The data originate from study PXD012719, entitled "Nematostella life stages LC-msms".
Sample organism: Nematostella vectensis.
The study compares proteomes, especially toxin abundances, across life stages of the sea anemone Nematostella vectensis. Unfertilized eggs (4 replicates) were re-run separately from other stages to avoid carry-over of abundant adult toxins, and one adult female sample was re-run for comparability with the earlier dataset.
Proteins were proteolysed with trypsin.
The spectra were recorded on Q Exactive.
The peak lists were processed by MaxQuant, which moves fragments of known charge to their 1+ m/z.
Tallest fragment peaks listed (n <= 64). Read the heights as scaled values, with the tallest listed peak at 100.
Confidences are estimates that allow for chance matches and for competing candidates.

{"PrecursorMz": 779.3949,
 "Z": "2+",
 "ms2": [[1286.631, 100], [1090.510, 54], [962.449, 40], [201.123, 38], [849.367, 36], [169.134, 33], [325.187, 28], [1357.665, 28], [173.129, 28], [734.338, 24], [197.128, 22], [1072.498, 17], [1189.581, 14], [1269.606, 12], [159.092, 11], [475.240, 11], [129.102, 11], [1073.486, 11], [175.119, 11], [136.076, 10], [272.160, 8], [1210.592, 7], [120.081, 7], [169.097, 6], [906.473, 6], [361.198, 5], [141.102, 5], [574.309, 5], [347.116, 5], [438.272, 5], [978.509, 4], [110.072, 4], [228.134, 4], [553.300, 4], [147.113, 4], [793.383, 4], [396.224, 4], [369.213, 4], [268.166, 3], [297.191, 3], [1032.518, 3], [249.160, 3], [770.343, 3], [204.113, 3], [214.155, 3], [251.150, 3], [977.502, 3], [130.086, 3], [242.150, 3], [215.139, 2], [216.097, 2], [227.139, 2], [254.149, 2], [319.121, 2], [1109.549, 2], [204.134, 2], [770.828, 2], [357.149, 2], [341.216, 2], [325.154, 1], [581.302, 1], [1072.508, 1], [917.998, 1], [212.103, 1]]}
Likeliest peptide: SLAPVQLDC(cam)VNWR
Probability: 0.99
Chemical formula: C68H108N20O20S
Monoisotopic mass: 1556.7769 Da
Mass error: -1.1 ppm
Share of listed intensity explained: 84%
Protein match: COMM domain-containing protein (NEMVEDRAFT_v1g235966, A7SUC8)
Residues: 124-136
Residues whose order the peaks leave open: S1-L2
Fragment annotation:
  141.102 internal AP-CO
  159.092 imm. W
  169.097 internal AP
  169.134 internal PV-CO
  173.129 a2
  175.119 y1
  197.128 internal PV
  201.123 b2
  214.155 internal QL-CO
  228.134 internal VQ
  242.150 internal QL
  254.149 b3-H2O
  268.166 internal APV
  272.160 b3
  325.187 internal PVQ
  341.216 a4
  361.198 y2
  369.213 b4
  396.224 internal APVQ
  438.272 internal PVQL
  475.240 y3
  553.300 internal PVQLD
  574.309 y4
  734.338 y5
  849.367 y6
  962.449 y7
  1072.498 y8-H2O
  1073.486 y8-NH3
  1090.510 y8
  1189.581 y9
  1269.606 y10-NH3
  1286.631 y10
  1357.665 y11